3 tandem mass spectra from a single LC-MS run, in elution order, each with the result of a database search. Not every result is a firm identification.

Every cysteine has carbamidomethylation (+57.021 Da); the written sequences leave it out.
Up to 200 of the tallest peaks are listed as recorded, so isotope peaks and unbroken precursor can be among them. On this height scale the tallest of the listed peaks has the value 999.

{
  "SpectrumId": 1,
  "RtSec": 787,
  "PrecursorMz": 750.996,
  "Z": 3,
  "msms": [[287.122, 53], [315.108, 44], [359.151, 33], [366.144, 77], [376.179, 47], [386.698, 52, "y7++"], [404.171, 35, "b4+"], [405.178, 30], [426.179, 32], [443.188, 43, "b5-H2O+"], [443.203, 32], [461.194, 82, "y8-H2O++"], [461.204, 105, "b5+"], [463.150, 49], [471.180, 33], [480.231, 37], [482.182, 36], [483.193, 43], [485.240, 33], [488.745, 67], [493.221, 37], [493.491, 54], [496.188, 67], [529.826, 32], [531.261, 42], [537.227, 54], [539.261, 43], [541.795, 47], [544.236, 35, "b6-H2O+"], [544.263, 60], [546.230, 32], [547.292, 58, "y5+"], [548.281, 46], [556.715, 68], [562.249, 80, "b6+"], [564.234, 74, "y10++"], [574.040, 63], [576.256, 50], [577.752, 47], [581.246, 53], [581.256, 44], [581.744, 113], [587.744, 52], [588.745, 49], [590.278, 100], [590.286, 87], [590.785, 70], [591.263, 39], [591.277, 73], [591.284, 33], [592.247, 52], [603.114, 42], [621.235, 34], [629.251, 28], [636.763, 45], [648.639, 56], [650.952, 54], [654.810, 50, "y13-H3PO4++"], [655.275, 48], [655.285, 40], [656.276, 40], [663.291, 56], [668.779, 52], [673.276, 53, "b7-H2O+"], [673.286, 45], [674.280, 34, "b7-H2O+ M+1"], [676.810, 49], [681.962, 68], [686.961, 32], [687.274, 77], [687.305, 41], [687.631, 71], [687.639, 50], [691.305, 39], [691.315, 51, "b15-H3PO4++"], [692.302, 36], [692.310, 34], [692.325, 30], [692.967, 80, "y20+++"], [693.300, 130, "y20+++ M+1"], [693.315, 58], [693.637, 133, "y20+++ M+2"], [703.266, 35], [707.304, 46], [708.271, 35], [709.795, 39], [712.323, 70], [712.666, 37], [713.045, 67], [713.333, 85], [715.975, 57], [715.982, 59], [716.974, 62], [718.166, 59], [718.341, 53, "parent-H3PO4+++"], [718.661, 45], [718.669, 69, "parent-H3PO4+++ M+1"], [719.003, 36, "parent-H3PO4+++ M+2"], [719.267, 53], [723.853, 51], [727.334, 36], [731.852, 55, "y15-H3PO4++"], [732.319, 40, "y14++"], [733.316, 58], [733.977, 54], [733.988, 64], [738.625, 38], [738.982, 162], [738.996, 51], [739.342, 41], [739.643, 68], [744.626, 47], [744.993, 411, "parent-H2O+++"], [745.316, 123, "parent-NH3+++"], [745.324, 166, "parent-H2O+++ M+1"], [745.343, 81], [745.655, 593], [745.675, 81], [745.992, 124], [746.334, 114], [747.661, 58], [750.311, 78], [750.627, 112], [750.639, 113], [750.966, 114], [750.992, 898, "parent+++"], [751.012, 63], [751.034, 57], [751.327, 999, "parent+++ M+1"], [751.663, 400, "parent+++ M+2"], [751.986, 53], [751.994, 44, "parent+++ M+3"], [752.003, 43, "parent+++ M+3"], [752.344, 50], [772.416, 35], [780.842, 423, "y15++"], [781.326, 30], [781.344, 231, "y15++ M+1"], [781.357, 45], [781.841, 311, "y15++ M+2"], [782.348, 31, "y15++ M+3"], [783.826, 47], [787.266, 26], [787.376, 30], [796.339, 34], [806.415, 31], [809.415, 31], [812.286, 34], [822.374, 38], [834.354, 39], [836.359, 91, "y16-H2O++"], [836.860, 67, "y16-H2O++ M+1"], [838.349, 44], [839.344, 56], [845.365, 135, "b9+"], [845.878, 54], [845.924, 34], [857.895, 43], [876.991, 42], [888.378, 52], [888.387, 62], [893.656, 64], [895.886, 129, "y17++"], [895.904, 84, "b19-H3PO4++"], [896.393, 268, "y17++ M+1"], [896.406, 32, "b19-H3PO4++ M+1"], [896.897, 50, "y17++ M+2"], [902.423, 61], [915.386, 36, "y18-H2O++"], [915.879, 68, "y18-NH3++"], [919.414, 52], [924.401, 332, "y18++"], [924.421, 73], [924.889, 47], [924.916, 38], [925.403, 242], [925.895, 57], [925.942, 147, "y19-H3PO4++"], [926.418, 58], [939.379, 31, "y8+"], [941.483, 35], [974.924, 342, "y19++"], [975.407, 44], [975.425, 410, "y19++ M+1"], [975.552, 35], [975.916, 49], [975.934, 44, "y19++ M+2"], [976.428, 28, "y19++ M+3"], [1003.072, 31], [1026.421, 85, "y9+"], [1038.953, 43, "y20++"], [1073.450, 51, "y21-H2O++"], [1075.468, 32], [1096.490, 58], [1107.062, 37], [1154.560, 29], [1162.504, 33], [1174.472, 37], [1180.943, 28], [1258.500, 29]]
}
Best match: SSQTGTEPGAAHTSS(ph)PQPSTSR (prob. 0.75); SSQTGTEPGAAHTS(ph)SPQPSTSR (prob. 0.20)
Protein match: Activating molecule in BECN1-regulated autophagy protein 1 (AMBRA1, Q9C0C7) | Residues: 1191-1212

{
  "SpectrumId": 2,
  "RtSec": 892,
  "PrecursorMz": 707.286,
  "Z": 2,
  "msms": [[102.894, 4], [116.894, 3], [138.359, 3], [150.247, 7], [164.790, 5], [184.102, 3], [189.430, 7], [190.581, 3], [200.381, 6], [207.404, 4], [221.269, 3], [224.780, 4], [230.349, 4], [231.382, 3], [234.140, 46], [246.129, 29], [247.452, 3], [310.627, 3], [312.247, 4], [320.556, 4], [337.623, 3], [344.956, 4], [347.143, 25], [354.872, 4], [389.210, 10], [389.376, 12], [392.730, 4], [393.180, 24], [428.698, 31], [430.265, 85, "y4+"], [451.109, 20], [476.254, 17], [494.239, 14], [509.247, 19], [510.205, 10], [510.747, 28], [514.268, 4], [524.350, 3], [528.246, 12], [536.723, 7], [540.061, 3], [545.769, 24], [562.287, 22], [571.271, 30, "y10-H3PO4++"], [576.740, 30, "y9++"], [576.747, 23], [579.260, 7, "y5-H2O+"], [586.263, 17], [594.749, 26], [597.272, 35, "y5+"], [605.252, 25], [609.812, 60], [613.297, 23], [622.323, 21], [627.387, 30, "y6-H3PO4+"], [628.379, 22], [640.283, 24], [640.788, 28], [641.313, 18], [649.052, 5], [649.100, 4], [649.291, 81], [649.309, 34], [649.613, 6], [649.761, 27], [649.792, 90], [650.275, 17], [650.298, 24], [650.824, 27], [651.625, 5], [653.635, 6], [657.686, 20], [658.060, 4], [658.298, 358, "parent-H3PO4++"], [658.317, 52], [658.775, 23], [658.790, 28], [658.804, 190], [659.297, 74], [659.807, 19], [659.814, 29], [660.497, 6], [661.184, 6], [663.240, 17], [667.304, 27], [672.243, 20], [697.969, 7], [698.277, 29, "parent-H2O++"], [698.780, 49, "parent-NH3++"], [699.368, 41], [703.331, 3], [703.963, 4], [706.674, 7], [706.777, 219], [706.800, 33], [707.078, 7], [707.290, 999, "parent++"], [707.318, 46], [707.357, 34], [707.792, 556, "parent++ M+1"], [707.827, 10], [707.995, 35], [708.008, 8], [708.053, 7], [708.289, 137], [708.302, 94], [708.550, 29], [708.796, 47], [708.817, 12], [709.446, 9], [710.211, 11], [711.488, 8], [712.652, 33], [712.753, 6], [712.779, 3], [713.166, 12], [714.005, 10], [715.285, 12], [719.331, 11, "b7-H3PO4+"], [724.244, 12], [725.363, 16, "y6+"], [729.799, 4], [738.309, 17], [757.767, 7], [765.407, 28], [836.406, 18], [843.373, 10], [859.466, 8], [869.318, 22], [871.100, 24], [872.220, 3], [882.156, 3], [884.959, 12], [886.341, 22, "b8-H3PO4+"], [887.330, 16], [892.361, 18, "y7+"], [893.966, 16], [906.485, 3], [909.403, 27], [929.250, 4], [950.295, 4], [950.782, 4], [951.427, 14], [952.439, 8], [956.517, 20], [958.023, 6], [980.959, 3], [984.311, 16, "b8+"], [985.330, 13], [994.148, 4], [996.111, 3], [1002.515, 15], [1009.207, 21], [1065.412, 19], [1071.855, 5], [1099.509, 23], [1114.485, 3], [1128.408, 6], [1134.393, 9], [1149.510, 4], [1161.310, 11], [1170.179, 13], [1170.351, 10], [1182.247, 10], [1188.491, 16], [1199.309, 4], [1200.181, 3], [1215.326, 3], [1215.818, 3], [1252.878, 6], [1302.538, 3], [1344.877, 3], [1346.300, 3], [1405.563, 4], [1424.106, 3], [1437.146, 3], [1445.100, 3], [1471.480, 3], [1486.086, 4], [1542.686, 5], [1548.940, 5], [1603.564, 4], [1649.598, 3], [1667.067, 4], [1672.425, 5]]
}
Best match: SSSPYS(ph)KS(ph)PVSK (prob. 0.80); SSSPY(ph)SKS(ph)PVSK (prob. 0.05)
Protein match: Bcl-2-associated transcription factor 1 (BCLAF1, Q9NYF8) | Residues: 146-157

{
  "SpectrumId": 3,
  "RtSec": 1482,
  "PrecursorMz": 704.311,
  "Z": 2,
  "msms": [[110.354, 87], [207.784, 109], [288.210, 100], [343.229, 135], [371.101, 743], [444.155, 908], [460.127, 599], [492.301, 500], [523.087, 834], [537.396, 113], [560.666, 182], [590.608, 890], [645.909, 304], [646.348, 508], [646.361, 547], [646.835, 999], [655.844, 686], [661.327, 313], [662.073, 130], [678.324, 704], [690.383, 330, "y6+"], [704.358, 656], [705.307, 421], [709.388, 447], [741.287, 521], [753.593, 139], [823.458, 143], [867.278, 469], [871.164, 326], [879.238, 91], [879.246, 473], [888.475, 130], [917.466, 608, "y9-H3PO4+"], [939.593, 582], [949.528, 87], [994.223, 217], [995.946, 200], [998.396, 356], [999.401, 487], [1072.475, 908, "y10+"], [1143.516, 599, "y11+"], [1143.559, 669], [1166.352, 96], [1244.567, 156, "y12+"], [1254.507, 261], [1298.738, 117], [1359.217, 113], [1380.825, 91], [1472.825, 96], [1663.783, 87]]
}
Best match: YTAGSAS(ph)PTPTFK (prob. 0.75); YTAGS(ph)ASPTPTFK (prob. 0.15)
Protein match: Bridge-like lipid transfer protein family member 1 (BLTP1, Q2LD37) | Residues: 2597-2609

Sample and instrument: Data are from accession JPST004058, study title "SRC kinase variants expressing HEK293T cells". Organism(s): Homo sapiens. Sample details: strain: HEK293T; material: cell lysate; extract: TiO2 phosphopeptide enrichment. The enzyme used for digestion was trypsin.